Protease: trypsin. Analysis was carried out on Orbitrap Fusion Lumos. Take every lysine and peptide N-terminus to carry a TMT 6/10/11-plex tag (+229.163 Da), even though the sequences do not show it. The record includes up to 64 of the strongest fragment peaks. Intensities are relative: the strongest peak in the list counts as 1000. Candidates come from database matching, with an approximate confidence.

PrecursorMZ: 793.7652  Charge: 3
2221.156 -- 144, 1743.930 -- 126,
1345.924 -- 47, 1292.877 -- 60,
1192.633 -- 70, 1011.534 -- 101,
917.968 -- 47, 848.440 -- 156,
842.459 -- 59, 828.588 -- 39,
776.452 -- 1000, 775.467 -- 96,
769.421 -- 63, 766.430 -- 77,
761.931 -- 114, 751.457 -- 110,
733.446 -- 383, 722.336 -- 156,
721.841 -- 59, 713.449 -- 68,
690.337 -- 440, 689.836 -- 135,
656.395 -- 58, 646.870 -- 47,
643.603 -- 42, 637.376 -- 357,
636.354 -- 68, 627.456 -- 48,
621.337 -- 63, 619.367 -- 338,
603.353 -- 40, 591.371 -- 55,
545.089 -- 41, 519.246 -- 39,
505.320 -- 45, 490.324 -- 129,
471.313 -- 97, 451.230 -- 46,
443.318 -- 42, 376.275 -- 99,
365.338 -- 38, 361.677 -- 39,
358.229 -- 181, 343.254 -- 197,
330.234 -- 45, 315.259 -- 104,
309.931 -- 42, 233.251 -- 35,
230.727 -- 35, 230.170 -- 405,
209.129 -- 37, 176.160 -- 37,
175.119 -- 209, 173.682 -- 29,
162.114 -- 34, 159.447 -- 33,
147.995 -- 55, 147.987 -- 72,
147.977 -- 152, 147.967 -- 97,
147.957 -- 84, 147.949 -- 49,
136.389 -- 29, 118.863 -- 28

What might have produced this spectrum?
{"QLGQADTGSSKPDMEK": "99%"}

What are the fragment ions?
[(376.275, "y1"), (505.320, "y2"), (636.354, "y3"), (848.440, "y5"), (603.353, "y6++"), (646.870, "y7++"), (769.421, "y10++"), (1011.534, "y15++"), (358.229, "b1"), (471.313, "b2"), (656.395, "b4"), (842.459, "b6"), (766.430, "b11++"), (1743.930, "b13"), (917.968, "y13-NH3++"), (330.234, "a1"), (443.318, "a2"), (230.170, "whole tag")]

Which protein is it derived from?
Membrane-associated guanylate kinase, WW and PDZ domain-containing protein 3 (MAGI3, A0A8C0P4L5), residues 379 to 394.

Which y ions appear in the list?
y1, y2, y3, y5, y6, y7, y10 and y15.

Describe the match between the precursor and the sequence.
The theoretical m/z is 793.7646, which gives an error of +0.7 ppm.